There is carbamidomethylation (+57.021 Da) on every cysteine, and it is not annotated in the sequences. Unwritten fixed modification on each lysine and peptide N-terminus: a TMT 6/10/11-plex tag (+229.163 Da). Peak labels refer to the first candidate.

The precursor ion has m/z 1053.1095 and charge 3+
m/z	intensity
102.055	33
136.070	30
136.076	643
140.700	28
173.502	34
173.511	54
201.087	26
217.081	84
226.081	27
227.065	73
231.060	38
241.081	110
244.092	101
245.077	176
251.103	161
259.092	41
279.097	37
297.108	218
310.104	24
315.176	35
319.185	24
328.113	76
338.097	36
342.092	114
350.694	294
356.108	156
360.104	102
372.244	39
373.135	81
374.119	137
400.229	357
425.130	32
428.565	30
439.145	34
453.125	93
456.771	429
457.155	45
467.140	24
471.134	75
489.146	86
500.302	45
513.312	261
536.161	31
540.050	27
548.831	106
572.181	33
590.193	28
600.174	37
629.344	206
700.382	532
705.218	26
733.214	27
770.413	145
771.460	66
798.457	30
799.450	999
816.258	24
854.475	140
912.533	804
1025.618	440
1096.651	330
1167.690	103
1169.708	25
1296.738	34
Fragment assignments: 297.11 -> y2, 372.24 -> b2, 500.30 -> b3, 629.34 -> b4, 700.38 -> b5, 799.45 -> b6, 912.53 -> b7, 1025.62 -> b8, 1096.65 -> b9, 1167.69 -> b10, 1296.74 -> b11, 279.10 -> y2-H2O, 771.46 -> a6, 201.09 -> EA internal, 217.08 -> ES internal, 226.08 -> EN-H2O internal, 227.07 -> ED-H2O internal, 231.06 -> DD internal, 241.08 -> EE-H2O internal, 244.09 -> EN internal, 245.08 -> ED internal, 259.09 -> EE internal, 342.09 -> DED-H2O internal, 356.11 -> EED-H2O internal, 360.10 -> DED internal, 373.14 -> ENE internal, 374.12 -> EED internal, 489.15 -> EDED internal, 102.06 -> E immonium, 136.08 -> Y immonium
Top hit: AAQEAVLLAAENEESEEDEDEEDDYD
Estimated confidence: very likely, 90%
Modified residues: only the fixed ones | Theoretical neutral mass: 3156.3105 Da | Error: -1.2 ppm | Matched intensity: 67% | Backbone bonds with an ion: 11 of 25 | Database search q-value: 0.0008 | Protein: Radial spoke head protein 4 homolog A (RSPH4A, Q5TD94) | Residues: 691-716 | Organism: Homo sapiens

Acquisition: Sample from Homo sapiens. Recorded for this sample: material: pituitary tumour tissue; clinical group: non-functioning pituitary tumour; extract: TiO2 phosphopeptide enrichment; tmt channels: non-invasive/non-recurrent (126), invasive (127, 129), recurrent (130); fraction: bRPLC fraction 2. The digestion used trypsin. Acquisition: HCD on LTQ Orbitrap.